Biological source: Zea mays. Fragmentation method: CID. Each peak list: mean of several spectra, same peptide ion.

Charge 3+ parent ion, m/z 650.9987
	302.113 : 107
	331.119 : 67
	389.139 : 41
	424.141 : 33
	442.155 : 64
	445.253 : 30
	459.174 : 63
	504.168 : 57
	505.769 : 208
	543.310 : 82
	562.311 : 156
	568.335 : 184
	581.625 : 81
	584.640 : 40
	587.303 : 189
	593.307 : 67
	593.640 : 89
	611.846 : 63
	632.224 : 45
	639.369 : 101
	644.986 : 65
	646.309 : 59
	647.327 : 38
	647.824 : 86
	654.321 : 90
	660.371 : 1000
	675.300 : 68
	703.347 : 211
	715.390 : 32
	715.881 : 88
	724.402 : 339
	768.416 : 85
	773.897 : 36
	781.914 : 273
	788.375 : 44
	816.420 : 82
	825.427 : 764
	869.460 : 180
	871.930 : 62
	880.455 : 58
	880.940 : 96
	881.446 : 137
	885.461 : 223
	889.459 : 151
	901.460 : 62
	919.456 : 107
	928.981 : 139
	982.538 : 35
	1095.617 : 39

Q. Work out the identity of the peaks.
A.
y8	654.32
y11^2 +SLR	505.77
y12^2 +I	562.31
y13^2 +V	611.85
y14^2 +P	660.37
y15^2 +Q	724.40
y16^2 +D	781.91
y17^2 +S	825.43
y18^2 +Q	889.46
y18^3	593.31
b2 +[Acetyl]-MQ	302.11
b3 +S	389.14
b4 +D	504.17
b5 +Q	632.22
y15-18^2	715.39
y15-17^2	715.88
y17-18^2	816.42
y18-18^2	880.46
y18-17^2	880.94
prec-18^3	644.99
int. QSD	331.12
int. QSDQ	459.17
y18^3+i	593.64
y18-17^2+i	881.45

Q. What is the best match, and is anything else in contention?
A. [Acetyl]-MQSDQPVISLRPGGGGGPR [0.99]